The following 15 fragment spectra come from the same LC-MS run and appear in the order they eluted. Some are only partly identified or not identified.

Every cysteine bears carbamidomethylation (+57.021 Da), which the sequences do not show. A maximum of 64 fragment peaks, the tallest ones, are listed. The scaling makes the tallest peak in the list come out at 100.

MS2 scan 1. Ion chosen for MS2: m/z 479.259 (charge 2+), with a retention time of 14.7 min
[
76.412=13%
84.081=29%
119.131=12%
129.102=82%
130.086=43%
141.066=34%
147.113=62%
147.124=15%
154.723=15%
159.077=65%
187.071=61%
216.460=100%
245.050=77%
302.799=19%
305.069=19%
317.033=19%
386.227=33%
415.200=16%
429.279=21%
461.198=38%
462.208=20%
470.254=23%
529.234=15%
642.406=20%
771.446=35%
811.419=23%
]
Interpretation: GEEGRPGKK (almost certain)
Formula: C39H68N14O14
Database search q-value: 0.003
Protein: Chromodomain-helicase-DNA-binding protein 4 (Chd4, Q6PDQ2)
Neutral mass: 956.503 Da
Fragment assignments: {"147.113": "y(1) +K", "429.279": "y(4) +PGK", "642.406": "y(6) +GR", "771.446": "y(7) +E", "386.227": "y(7)++", "187.071": "b(2) +GE", "529.234": "b(5) +EGR", "129.102": "y(1)-H2O", "130.086": "y(1)-NH3", "159.077": "a(2)", "470.254": "parent-H2O++", "84.081": "Imm-K-NH3"}

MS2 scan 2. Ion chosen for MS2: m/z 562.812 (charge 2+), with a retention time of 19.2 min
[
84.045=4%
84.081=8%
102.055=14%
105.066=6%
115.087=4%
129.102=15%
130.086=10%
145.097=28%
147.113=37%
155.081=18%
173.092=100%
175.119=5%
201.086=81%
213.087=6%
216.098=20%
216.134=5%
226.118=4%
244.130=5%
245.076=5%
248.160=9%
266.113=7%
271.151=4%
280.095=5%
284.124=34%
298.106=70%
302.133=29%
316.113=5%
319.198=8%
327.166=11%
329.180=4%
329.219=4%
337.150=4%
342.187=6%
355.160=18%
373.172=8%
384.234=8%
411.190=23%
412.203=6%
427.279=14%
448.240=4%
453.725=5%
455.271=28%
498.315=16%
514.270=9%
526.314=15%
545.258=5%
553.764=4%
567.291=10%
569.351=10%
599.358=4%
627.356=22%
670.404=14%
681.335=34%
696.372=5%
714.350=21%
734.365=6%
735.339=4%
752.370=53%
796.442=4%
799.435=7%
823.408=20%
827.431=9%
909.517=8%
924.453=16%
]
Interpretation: SQLQDLHRK (highly likely)
Formula: C47H81N17O15
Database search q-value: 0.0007
Protein: Apoptotic protease-activating factor 1 (Apaf1, O88879)
Neutral mass: 1123.609 Da
Fragment assignments: {"147.113": "y(1) +K", "796.442": "y(6)", "909.517": "y(7) +L", "455.271": "y(7)++", "216.098": "b(2) +SQ", "329.180": "b(3) +L", "129.102": "y(1)-H2O", "130.086": "y(1)-NH3", "84.045": "Imm-Q-NH3", "84.081": "Imm-K-NH3"}

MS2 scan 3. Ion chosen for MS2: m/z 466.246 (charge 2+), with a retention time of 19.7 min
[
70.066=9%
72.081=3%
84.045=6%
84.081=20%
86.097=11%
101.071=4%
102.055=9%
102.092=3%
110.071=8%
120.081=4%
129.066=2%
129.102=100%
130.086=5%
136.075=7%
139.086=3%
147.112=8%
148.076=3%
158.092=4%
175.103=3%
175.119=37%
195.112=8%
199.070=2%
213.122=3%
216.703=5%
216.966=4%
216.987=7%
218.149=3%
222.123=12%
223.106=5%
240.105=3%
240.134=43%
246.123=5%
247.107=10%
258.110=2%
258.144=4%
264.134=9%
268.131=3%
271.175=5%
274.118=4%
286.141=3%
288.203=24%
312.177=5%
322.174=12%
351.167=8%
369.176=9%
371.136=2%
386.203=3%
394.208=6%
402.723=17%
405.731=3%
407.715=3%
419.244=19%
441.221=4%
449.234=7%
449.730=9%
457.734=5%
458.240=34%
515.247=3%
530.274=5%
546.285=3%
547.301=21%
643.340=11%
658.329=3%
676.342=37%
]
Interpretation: KEQEELR (highly likely)
Formula: C38H66N12O15
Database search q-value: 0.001
Protein: GDP-fucose protein O-fucosyltransferase 2 (Pofut2, Q8VHI3)
Neutral mass: 930.477 Da
Fragment assignments: {"175.119": "y(1) +R", "288.203": "y(2) +L", "546.285": "y(4) +EE", "258.144": "b(2) +KE", "386.203": "b(3) +Q", "515.247": "b(4) +E", "158.092": "y(1)-NH3", "271.175": "y(2)-NH3", "240.134": "b(2)-H2O", "369.176": "b(3)-NH3", "457.734": "parent-NH3++", "84.045": "Imm-E-H2O", "84.081": "Imm-K-NH3", "86.097": "Imm-L/I", "101.071": "Imm-Q", "102.055": "Imm-E"}

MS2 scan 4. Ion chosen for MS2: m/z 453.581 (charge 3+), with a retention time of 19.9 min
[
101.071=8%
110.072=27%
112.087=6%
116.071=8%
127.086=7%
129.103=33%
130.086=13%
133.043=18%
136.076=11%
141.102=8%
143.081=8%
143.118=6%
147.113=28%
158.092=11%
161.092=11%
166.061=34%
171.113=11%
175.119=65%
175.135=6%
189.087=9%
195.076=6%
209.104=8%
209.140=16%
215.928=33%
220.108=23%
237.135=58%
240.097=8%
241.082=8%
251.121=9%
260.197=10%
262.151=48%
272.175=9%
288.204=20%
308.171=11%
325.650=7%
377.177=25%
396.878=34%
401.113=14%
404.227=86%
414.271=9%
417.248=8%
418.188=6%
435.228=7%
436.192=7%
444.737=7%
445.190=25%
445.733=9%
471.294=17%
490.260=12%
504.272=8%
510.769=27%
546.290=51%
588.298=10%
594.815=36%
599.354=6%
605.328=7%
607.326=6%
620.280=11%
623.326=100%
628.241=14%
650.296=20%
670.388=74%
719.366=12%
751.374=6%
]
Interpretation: LGPAQERPTHPR (almost certain)
Formula: C58H95N21O17
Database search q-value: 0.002
Protein: Myosin XVB (Myo15b, I7HPW8)
Neutral mass: 1357.721 Da
Fragment assignments: {"175.119": "y(1) +R", "272.175": "y(2) +P", "607.326": "y(5) +PTH", "510.769": "y(8)++ +QER", "546.290": "y(9)++ +A", "594.815": "y(10)++ +P", "396.878": "y(10)+++", "623.326": "y(11)++ +G", "171.113": "b(2) +LG", "158.092": "y(1)-NH3", "143.118": "a(2)", "101.071": "Imm-Q", "110.072": "Imm-H", "112.087": "Imm-R-NH3"}
Probable second peptide in the scan: VHAQGPGLK, charge 2, m/z 453.76; its peaks: y(1) 147.113, b(2) 237.135, y(2) 260.197, b(3) 308.171, y(4) 414.271, y(5) 471.294, y(6) 599.354, y(7) 670.388

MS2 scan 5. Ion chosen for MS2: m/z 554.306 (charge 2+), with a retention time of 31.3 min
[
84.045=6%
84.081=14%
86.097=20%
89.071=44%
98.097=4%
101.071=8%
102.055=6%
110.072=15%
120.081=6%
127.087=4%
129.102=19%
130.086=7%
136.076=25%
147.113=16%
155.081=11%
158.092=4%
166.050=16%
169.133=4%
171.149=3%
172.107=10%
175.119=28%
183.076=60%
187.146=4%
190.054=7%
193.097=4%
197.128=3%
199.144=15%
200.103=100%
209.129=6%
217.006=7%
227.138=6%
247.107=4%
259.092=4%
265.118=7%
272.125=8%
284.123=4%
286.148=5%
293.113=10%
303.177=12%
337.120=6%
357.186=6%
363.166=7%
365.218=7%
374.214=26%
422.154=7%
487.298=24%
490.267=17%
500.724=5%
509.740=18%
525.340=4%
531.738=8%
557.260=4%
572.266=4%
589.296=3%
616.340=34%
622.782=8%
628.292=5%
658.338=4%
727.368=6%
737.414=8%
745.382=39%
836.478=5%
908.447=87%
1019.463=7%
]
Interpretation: GDVVFKESVK (highly likely)
Formula: C50H82N12O16
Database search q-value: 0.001
Protein: Small ribosomal subunit protein mS25 (Mrps25, Q9D125)
Neutral mass: 1106.597 Da
Fragment assignments: {"147.113": "y(1) +K", "737.414": "y(6)", "836.478": "y(7) +V", "272.125": "b(3) +GDV", "129.102": "y(1)-H2O", "130.086": "y(1)-NH3", "84.045": "Imm-E-H2O", "84.081": "Imm-K-NH3", "102.055": "Imm-E", "120.081": "Imm-F"}

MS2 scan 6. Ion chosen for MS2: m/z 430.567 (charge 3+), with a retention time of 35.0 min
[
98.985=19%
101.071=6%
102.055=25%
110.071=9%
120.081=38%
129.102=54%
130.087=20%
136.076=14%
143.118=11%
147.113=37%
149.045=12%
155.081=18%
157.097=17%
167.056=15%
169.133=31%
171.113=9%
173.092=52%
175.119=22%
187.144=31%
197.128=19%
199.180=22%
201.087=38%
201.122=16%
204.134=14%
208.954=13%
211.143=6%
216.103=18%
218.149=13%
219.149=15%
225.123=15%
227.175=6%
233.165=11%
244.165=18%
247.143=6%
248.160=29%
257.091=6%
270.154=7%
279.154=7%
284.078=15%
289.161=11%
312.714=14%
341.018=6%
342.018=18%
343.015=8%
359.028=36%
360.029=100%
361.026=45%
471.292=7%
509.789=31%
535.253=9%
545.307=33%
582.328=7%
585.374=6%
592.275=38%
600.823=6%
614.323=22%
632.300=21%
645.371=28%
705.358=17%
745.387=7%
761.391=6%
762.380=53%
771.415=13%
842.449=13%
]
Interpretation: AEAPLRQFETK (highly likely)
Formula: C57H92N16O18
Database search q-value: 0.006
Protein: Microsomal triglyceride transfer protein large subunit (Mttp, O08601)
Neutral mass: 1288.679 Da
Fragment assignments: {"147.113": "y(1) +K", "248.160": "y(2) +T", "509.789": "y(8)++", "545.307": "y(9)++ +A", "201.087": "b(2) +AE", "129.102": "y(1)-H2O", "130.087": "y(1)-NH3", "600.823": "y(10)-H2O++", "173.092": "a(2)", "771.415": "internal PLRQFE", "101.071": "Imm-Q", "102.055": "Imm-E", "120.081": "Imm-F"}

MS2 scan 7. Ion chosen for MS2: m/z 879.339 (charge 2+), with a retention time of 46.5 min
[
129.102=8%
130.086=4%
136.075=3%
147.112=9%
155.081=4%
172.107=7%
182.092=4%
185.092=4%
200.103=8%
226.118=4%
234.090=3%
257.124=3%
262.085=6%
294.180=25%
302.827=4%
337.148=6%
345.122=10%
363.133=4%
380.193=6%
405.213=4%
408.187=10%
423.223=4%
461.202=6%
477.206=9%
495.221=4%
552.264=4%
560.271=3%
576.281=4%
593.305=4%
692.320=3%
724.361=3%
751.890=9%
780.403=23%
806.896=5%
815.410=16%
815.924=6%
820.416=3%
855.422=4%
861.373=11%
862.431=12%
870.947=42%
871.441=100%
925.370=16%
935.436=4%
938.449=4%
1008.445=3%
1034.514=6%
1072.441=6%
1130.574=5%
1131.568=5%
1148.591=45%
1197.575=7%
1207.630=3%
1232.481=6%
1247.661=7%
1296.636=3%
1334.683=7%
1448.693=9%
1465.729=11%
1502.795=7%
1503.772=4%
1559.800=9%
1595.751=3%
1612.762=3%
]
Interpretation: CTTYCFPCTSDM(+15.99)AK (highly likely)
Formula: C71H108N18O26S4
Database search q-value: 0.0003
Protein: SEC24 homolog D, COPII coat complex component (Sec24d, Q6NXL1)
Neutral mass: 1756.663 Da
Fragment assignments: {"147.112": "y(1) +K", "925.370": "y(8)", "1072.441": "y(9) +F", "1232.481": "y(10) +C", "262.085": "b(2) +CT", "363.133": "b(3) +T", "129.102": "y(1)-H2O", "130.086": "y(1)-NH3", "861.373": "y(8)-CH4SO", "1008.445": "y(9)-CH4SO", "345.122": "b(3)-H2O", "234.090": "a(2)", "136.075": "Imm-Y"}
Probable second peptide in the scan: QAGPASVPLRTEEEFK, charge 2, m/z 879.96; its peaks: b(2) 200.103, b(3) 257.124, y(2) 294.180, y(3) 423.223, y(4) 552.264, y(9) 1148.591, y(10) 1247.661, y(11) 1334.683, b(14) 1465.729, y(14) 1559.800

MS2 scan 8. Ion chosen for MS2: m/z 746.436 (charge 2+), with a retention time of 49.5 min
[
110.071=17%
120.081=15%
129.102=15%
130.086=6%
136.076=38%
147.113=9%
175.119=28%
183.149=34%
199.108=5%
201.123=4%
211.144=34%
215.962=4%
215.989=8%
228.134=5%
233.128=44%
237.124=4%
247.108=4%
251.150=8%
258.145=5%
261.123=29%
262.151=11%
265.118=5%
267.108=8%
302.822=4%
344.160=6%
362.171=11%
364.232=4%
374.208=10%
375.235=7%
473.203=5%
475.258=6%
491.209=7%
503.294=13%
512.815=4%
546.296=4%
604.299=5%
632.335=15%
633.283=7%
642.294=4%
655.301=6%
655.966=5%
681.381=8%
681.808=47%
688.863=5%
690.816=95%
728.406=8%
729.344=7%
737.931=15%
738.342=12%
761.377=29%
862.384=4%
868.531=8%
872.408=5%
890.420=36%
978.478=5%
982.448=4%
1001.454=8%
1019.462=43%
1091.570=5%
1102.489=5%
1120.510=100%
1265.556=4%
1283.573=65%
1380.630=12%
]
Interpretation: IPQERPAAVELLR (highly likely)
Formula: C66H114N20O19
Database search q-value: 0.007
Protein: Serine/threonine-protein kinase TAO3 (Taok3, Q8BYC6)
Neutral mass: 1490.857 Da
Fragment assignments: {"175.119": "y(1) +R", "868.531": "y(8)", "512.815": "y(9)++ +R", "211.144": "b(2) +IP", "546.296": "b(10)++", "681.381": "y(12)-NH3++", "183.149": "a(2)"}
Probable second peptide in the scan: LPYTEEEEQLSR, charge 2, m/z 747.36; its peaks: y(2) 262.151, b(3) 374.208, y(3) 375.235, b(4) 475.258, y(4) 503.294, b(5) 604.299, y(5) 632.335, y(6) 761.377, b(7) 862.384, y(7) 890.420, y(8) 1019.462, y(9) 1120.510, y(10) 1283.573, y(11) 1380.630

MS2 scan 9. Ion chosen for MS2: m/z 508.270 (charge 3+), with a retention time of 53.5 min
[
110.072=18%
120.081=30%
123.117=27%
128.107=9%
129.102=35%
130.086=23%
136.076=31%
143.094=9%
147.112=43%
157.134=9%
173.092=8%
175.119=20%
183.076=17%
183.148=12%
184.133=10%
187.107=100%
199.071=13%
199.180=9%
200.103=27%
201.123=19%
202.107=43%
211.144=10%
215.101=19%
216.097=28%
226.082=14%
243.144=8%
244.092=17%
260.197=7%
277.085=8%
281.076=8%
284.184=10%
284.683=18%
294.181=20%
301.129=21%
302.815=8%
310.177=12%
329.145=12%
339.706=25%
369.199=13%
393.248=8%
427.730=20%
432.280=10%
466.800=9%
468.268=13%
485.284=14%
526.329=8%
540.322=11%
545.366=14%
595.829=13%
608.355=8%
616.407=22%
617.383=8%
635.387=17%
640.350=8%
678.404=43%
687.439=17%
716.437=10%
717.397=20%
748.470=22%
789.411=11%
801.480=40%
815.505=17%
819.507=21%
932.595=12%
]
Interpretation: NEAEM(+15.99)LAINKVFK (almost certain)
Formula: C67H111N17O21S
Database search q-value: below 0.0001
Protein: Pyrethroid hydrolase Ces2e (Ces2e, Q8BK48)
Neutral mass: 1521.788 Da
Fragment assignments: {"147.112": "y(1) +K", "294.181": "y(2) +F", "393.248": "y(3) +V", "635.387": "y(5) +NK", "748.470": "y(6) +I", "819.507": "y(7) +A", "932.595": "y(8) +L", "466.800": "y(8)++", "540.322": "y(9)++ +M(+15.99)", "640.350": "y(11)++ +AE", "244.092": "b(2) +NE", "129.102": "y(1)-H2O", "130.086": "y(1)-NH3", "595.829": "y(10)-H2O++", "608.355": "y(11)-CH4SO++", "226.082": "b(2)-H2O", "216.097": "a(2)", "120.081": "Imm-F"}

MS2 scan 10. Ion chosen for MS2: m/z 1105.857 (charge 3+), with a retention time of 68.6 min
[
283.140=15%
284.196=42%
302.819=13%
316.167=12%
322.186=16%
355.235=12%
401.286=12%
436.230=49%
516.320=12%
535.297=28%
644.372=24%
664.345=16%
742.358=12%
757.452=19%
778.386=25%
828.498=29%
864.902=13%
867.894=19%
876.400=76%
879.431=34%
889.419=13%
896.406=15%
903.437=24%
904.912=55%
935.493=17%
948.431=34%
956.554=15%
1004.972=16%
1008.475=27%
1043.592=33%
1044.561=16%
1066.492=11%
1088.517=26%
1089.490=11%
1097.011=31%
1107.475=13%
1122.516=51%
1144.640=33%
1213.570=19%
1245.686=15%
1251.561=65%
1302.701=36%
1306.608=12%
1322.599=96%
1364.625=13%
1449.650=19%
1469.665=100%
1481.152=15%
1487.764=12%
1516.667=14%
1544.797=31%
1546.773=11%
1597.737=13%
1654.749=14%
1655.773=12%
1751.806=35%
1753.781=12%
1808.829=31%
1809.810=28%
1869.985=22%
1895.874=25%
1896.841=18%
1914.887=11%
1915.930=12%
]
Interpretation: AVLASM(+15.99)DNENM(+15.99)HTPDIGGQGTTSQAIQDIIR (almost certain)
Formula: C135H223N41O52S2
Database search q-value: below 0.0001
Protein: Isocitrate dehydrogenase [NAD] subunit gamma 1, mitochondrial (Idh3g, P70404)
Neutral mass: 3314.549 Da
Fragment assignments: {"401.286": "y(3) +IIR", "516.320": "y(4) +D", "644.372": "y(5) +Q", "757.452": "y(6) +I", "828.498": "y(7) +A", "956.554": "y(8) +Q", "1043.592": "y(9) +S", "1144.640": "y(10) +T", "1245.686": "y(11) +T", "1302.701": "y(12) +G", "1487.764": "y(14) +GQ", "1544.797": "y(15) +G", "1869.985": "y(18) +PDI", "935.493": "y(18)++", "1306.608": "y(24)++", "1481.152": "y(27)++ +SM(+15.99)D", "1516.667": "y(28)++ +A", "284.196": "b(3) +AVL", "355.235": "b(4) +A", "1753.781": "b(16)-H2O", "1449.650": "b(28)-NH3++"}

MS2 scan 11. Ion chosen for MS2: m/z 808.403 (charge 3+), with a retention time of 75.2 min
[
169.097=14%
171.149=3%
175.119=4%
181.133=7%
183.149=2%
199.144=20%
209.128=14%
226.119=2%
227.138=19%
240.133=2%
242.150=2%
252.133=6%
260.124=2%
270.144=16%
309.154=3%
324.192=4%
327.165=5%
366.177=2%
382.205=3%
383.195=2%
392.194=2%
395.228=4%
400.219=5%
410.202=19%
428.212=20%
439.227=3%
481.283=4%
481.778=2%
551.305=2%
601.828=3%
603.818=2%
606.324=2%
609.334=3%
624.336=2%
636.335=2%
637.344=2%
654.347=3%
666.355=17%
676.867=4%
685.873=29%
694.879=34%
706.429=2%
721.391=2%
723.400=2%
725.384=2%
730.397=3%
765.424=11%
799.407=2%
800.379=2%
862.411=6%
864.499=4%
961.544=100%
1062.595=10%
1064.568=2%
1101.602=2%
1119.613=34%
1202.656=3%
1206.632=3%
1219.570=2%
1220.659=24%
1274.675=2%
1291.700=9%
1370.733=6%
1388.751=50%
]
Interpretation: KETAMINWDQPAEAIHNWIR (about even)
Neutral mass: 2422.187 Da
Fragment assignments: {"175.119": "y(1) +R", "725.384": "y(5)", "1206.632": "y(10)", "603.818": "y(10)++", "240.133": "b(2)-H2O"}

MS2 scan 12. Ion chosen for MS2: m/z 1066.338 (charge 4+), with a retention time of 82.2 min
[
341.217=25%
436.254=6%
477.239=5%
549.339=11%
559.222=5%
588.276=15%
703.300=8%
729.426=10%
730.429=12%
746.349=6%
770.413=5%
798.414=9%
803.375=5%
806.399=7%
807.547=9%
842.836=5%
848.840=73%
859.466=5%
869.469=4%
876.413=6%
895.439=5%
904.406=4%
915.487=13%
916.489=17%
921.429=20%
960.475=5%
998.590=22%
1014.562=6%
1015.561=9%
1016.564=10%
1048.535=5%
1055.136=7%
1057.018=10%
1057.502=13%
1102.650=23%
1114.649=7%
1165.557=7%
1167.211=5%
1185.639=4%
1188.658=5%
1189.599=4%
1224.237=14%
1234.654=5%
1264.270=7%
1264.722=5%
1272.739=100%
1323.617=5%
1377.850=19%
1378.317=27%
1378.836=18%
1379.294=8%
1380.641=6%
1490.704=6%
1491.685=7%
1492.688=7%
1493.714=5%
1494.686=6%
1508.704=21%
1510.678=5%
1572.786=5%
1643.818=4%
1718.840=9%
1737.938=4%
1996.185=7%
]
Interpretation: LSSSFGNLDPFGTGQPLPPLQIPQQSAQHSIVLPLKKPPK (highly likely)
Formula: C196H313N51O55
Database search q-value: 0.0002
Protein: Protein transport protein Sec31A (Sec31a, Q3UPL0)
Neutral mass: 4261.323 Da
Fragment assignments: {"341.217": "y(3) +PPK", "807.547": "y(7)", "1996.185": "y(18)", "998.590": "y(18)++", "1055.136": "y(19)++ +I", "1224.237": "y(22)++ +PLQ", "1272.739": "y(23)++ +P", "848.840": "y(23)+++", "1377.850": "y(25)++ +PL", "1114.649": "y(31)+++", "806.399": "b(8)", "921.429": "b(9) +D", "1165.557": "b(11) +PF", "1323.617": "b(13) +GT", "1380.641": "b(14) +G", "1508.704": "b(15) +Q", "1718.840": "b(17) +PL", "1167.211": "y(21)-NH3++", "904.406": "b(9)-NH3", "1490.704": "b(15)-H2O", "1491.685": "b(15)-NH3", "436.254": "internal QPLP", "549.339": "internal PPLQI", "588.276": "internal PFGTGQ", "1492.688": "b(15)-NH3 isotope"}

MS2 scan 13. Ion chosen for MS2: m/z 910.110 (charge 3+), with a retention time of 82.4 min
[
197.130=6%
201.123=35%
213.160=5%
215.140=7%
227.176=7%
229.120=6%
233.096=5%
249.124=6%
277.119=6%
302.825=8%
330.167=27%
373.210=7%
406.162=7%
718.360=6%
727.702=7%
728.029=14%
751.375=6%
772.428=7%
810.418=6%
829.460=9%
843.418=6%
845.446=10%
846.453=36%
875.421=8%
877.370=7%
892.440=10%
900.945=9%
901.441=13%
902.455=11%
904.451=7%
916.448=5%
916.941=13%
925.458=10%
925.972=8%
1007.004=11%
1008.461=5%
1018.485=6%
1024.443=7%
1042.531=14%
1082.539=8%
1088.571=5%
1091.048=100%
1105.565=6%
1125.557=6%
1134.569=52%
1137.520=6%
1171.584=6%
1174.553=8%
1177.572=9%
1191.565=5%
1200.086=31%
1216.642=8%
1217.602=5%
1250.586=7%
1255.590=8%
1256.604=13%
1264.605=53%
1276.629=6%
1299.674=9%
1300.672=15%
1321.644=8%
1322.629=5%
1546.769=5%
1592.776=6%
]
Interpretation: TVEMSPAYTEEELKRFEEELAAR (highly likely)
Formula: C118H186N30O42S
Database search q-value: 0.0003
Protein: Nucleobindin-1 (Nucb1, Q02819)
Neutral mass: 2727.308 Da
Fragment assignments: {"810.418": "y(13)++", "925.458": "y(15)++ +TE", "1007.004": "y(16)++ +Y", "1042.531": "y(17)++ +A", "1091.048": "y(18)++ +P", "1134.569": "y(19)++ +S", "1200.086": "y(20)++ +M", "1264.605": "y(21)++ +E", "201.123": "b(2) +TV", "330.167": "b(3) +E", "1082.539": "y(18)-NH3++", "1125.557": "y(19)-H2O++", "1191.565": "y(20)-NH3++", "1255.590": "y(21)-H2O++", "229.120": "internal VE", "249.124": "internal FE-CO", "277.119": "internal FE", "406.162": "internal FEE"}

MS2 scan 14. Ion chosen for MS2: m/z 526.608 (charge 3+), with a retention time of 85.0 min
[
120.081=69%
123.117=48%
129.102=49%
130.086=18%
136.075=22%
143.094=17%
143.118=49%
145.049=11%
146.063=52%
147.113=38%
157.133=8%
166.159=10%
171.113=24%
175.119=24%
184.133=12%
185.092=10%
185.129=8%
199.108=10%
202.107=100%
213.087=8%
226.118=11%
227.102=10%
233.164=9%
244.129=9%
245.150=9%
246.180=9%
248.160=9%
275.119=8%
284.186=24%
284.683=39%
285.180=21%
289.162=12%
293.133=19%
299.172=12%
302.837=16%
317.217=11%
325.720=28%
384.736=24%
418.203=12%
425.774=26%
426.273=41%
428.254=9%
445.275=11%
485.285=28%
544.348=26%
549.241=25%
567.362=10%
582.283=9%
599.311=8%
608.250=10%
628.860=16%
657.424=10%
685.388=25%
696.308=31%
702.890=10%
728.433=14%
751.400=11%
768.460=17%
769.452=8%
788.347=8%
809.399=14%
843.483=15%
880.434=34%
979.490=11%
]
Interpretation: GLASGNVVALFMENR (almost certain)
Formula: C68H112N20O21S
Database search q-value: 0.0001
Protein: Long-chain fatty acid transport protein 4 (Slc27a4, Q91VE0)
Neutral mass: 1576.802 Da
Fragment assignments: {"175.119": "y(1) +R", "289.162": "y(2) +N", "418.203": "y(3) +E", "549.241": "y(4) +M", "696.308": "y(5) +F", "809.399": "y(6) +L", "880.434": "y(7) +A", "979.490": "y(8) +V", "171.113": "b(2) +GL", "599.311": "b(7)", "582.283": "b(7)-NH3", "751.400": "b(9)-H2O", "143.118": "a(2)", "120.081": "Imm-F"}

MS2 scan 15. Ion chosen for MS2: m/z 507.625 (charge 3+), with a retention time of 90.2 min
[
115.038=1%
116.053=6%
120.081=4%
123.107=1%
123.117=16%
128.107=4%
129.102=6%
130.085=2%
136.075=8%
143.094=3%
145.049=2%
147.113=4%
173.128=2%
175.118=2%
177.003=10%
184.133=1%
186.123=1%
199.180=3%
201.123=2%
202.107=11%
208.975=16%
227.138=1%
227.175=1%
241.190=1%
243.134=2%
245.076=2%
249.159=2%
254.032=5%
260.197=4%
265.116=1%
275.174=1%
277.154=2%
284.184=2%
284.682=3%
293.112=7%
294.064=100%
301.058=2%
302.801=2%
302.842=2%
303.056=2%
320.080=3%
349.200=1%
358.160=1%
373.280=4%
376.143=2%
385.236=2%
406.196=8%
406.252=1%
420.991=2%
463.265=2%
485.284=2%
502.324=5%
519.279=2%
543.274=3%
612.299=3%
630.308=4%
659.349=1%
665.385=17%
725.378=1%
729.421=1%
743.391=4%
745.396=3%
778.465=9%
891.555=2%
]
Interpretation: GKDELSLLYELLK (almost certain)
Formula: C70H117N15O22
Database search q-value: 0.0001
Protein: Myosin XVB (Myo15b, I7HPW8)
Neutral mass: 1519.853 Da
Fragment assignments: {"147.113": "y(1) +K", "260.197": "y(2) +L", "373.280": "y(3) +L", "502.324": "y(4) +E", "665.385": "y(5) +Y", "778.465": "y(6) +L", "891.555": "y(7) +L", "186.123": "b(2) +GK", "543.274": "b(5) +DEL", "630.308": "b(6) +S", "743.391": "b(7) +L", "129.102": "y(1)-H2O", "130.085": "y(1)-NH3", "612.299": "b(6)-H2O", "725.378": "b(7)-H2O", "358.160": "internal DEL", "406.196": "internal LYE", "519.279": "internal LLYE", "136.075": "Imm-Y"}

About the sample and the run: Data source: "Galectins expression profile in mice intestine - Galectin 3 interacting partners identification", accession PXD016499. The sample originates from Mus musculus. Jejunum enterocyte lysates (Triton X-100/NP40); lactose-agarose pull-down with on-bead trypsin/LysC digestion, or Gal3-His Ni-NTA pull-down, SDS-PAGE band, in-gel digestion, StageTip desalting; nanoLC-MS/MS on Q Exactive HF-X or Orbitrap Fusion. The sample: strain: C57BL/6; material: jejunum enterocytes. Proteins were proteolysed with trypsin. The peptide ions were fragmented by HCD.